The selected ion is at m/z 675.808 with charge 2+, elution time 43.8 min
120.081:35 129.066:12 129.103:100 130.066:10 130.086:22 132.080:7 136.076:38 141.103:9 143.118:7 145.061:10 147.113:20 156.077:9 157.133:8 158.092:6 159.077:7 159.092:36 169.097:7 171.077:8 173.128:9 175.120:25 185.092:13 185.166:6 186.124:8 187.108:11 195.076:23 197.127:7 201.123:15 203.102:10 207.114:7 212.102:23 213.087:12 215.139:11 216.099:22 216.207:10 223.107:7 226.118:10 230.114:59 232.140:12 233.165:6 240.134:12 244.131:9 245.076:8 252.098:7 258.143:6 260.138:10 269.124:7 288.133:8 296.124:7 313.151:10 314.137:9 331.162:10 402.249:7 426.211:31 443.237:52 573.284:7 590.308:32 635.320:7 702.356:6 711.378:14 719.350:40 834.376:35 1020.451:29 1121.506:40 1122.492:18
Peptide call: TQTWDEFPNGR
Confidence: 0.99
Chemical formula: C59H83N17O20
Matched intensity: 50%
Cleavages seen: 8 of 10
Measured neutral mass: 1349.601 Da
Interpreted peaks: 230.11: b2, 443.24: y4, 719.35: y6, 1121.51: y9, 159.09: W immonium, 834.38: y7, 120.08: F immonium, 590.31: y5, 426.21: y4-NH3, 1020.45: y8, 175.12: y1, 212.10: b2-H2O, 213.09: b2-NH3, 232.14: y2, 260.14: internal TW-CO, 313.15: b3-H2O, 331.16: b3, 314.14: b3-NH3, 288.13: internal TW, 245.08: internal DE, 269.12: internal PNG, 573.28: y5-NH3, 158.09: y1-NH3

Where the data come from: Experimental condition: material: conidial surface peptides (trypsin shaving); medium: potato dextrose agar. For digestion, trypsin was used. These spectra were measured on Q Exactive HF.